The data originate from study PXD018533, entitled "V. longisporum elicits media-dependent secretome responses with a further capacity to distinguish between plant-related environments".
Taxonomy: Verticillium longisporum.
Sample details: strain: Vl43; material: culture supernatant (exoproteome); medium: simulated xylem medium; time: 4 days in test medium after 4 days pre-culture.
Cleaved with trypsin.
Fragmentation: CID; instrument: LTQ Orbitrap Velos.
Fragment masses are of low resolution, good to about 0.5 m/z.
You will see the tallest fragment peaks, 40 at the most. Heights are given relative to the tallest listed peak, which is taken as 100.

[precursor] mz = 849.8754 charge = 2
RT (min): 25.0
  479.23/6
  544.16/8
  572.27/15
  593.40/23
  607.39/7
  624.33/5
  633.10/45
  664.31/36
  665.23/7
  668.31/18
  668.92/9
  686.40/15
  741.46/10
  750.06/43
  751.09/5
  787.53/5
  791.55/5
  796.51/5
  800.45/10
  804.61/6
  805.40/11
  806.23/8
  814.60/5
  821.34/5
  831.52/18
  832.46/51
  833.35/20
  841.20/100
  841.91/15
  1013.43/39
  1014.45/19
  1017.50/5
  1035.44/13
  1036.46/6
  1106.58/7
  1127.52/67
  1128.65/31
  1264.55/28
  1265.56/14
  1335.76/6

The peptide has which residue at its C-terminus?
Arginine, R.

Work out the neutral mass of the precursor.
It is 1697.736 Da, since (m/z − 1.00728) × 2 gives that value.

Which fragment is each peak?
y(4) 479.23, y(5) +N 593.40, y(6) +A 664.31, y(8) +YW 1013.43, y(9) +N 1127.52, y(10) +H 1264.55, y(10)++ 633.10, y(12)++ +YA 750.06, y(13)++ +T 800.45, b(5) 572.27, b(6) +N 686.40, b(8) +YW 1035.44, b(9) +A 1106.58, y(13)-H2O++ 791.55, b(6)-H2O 668.31, b(7)-H2O 831.52, b(8)-H2O 1017.50, a(7) 821.34, p-H2O++ 841.20, y(6) isotope 665.23, y(8) isotope 1014.45, b(8) isotope 1036.46, y(9) isotope 1128.65, y(10) isotope 1265.56

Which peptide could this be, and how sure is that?
VTYAHNYWANC[Carbamidomethyl]GSR (99%)

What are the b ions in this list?
b5, b6, b8 and b9.

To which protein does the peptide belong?
alpha-galactosidase (BN1708_003546, A0A0G4LLM6), residues 204 to 217; it is shared, with other genes numbering 3.